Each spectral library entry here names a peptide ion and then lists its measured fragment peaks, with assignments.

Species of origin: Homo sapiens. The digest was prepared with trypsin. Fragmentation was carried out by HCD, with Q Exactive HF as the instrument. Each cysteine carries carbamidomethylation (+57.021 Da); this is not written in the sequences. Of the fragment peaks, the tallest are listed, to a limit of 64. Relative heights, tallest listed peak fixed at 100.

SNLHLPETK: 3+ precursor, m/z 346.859
72.082 6
74.061 3 y1(2+)
84.045 10 immonium E-18
84.081 11 immonium K-17
86.097 100 immonium L/I
88.040 1
102.055 5 immonium E
110.072 7 immonium H
112.087 2
115.051 2
115.087 2
116.071 1 y2-17(2+)
120.081 29
127.051 1
129.066 5
129.102 14 y1-18
130.087 6 y1-17
136.076 6
143.118 3
147.113 17 y1
157.062 2
157.134 15
158.092 3
172.072 2
173.129 3
175.119 28
185.129 8
191.119 2
201.123 2
212.103 2
231.114 5
234.146 6
237.633 2 y4(2+)
240.098 5
248.161 6 y2
251.150 4
286.151 1
288.203 11
304.162 5
305.159 2
310.176 2
319.112 2
322.188 39
329.206 2
342.145 1
345.225 1
359.196 2 y3-18
362.703 2 y6(2+)
364.237 1 int. LHL
365.194 1 int. NLH
375.237 3
417.247 6
424.235 2
435.271 11
437.215 3
473.239 2
474.256 6 y4
508.252 15
522.304 4
544.275 3
546.304 3
572.261 1
579.289 31
587.342 2 y5
Match probability: 99%

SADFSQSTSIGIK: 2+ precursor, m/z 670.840
101.071 4 immonium Q
102.055 9
110.072 12
119.082 7
120.081 14 immonium F
129.103 14 y1-18
130.087 6 y1-17
131.082 20 a2
136.076 18
147.113 23 y1
159.076 17 b2
159.091 4
169.133 8
173.129 4
175.119 12
181.061 5
185.055 4
185.164 4
197.129 10
199.071 9
201.123 4
213.160 20
216.098 23
226.081 7
230.113 6
232.141 4
235.108 11
244.093 18
274.104 31 b3
296.150 5
317.219 8 y3
343.235 69
344.238 100
393.176 5
407.156 5
457.322 11
458.323 12
517.334 4 y5
618.381 5 y6
650.796 5
651.298 5
701.319 11
705.414 15 y7
707.346 4
729.823 6
757.866 6
758.365 8
773.307 5
792.871 4
801.381 22
801.882 30
816.451 8 y8-17
833.475 11 y8
861.401 5
874.396 5
882.911 25
883.413 43
920.507 30 y9
947.929 5
952.425 5
952.926 12
1021.574 4
1067.576 9 y10
1182.602 9 y11
Match probability: 99%

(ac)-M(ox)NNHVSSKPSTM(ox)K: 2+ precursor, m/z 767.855
129.102 11 y1-18
147.113 4 y1
175.119 5
190.053 6 b1
234.145 4
294.149 5 y2
303.392 4
341.219 9
364.235 5
406.157 4 b7-17(2+)
491.200 6 b4-64
492.225 5
515.283 10 y5-64
527.200 7 a4
541.274 6
555.199 18 b4
559.287 4 y10(2+)
564.285 12
579.281 19 y5
590.268 5 b5-64
624.314 11
636.303 7
643.745 4
645.314 11
654.257 12 b5
656.032 4
662.937 5
663.304 4
664.758 4
668.825 4
671.802 7
673.322 5 y12(2+)
685.379 5
689.865 5
693.076 8
695.349 9
700.343 4
702.376 7
703.381 41
703.855 37
711.036 4
717.116 4
718.330 4
722.940 4
723.220 4
723.352 6
726.851 14
727.351 21
727.840 8
735.855 100 precursor-64(2+)
741.306 5 b6
748.319 12
749.358 9
750.353 14
758.845 13 precursor-18(2+)
759.343 16 precursor-17(2+)
794.408 5 y7
817.445 10 y8-64
881.437 17 y8
892.429 5 b8-64
916.509 7 y9-64
956.429 9 b8
980.517 10 y9
981.504 4
Match probability: 99%

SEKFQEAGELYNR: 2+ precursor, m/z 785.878
110.071 5
129.102 31
147.113 7
175.119 30 y1
204.134 3
212.103 9
240.134 3
272.171 6
301.187 56
311.171 9
346.210 16
367.208 3
371.157 22
391.235 5
395.205 8
402.235 8
440.211 8
456.248 10
457.249 14
466.233 3
467.234 5
474.238 3 b4-18
475.251 9
483.259 4
484.241 14
485.244 24
492.246 7 b4
500.284 100
535.766 4
540.275 4
550.261 3
551.246 4
568.272 13
574.323 7
611.315 5
621.296 5
622.288 3
639.312 15
657.321 5
677.842 7 y11(2+)
678.335 7
688.368 3
751.374 7 y6
767.412 11
768.388 13
769.379 5
770.113 4
772.572 6
772.772 12
772.970 12
773.169 7
773.360 6
777.364 6 precursor-17(2+)
822.412 9 y7
889.431 5
951.453 10 y8
954.702 4
997.506 3
1062.480 3 y9-17
1070.522 19
1079.509 12 y9
1208.596 3
1226.583 17 y10
1230.566 3
Match probability: 99%

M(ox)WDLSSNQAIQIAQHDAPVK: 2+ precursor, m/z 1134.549
175.119 12
199.071 10
234.145 8
235.120 9
306.127 8 a2
334.123 11 b2
343.237 10 y3
403.230 9
414.275 9 y4
449.150 19 b3
562.230 8 b4
608.280 7
646.283 7
658.341 8
666.353 8 y6
678.302 10
721.361 9
747.336 9
791.395 7
836.392 10
865.458 18 y8
872.452 10
913.456 7
935.472 12
936.453 11
949.437 7
954.449 9 b17-18(2+)
975.494 8
976.010 8
978.558 9
1001.491 11
1048.540 9
1070.557 11
1072.534 18
1086.579 12
1089.570 9 y10-17
1090.550 8
1091.549 11
1102.553 10
1106.594 20 y10
1116.567 11
1117.544 16
1125.558 13 precursor-18(2+)
1126.051 27 precursor-17(2+)
1127.034 8
1141.603 9
1219.673 14 y11
1287.683 16
1288.697 16
1290.730 13 y12
1291.545 26
1292.560 37
1315.692 100
1334.661 8
1345.664 7
1391.628 11
1401.770 9 y13-17
1414.753 9
1432.717 9
1532.805 7 y14
1548.741 9
1619.860 11 y15
1706.891 14 y16
1707.871 9
Match probability: 90%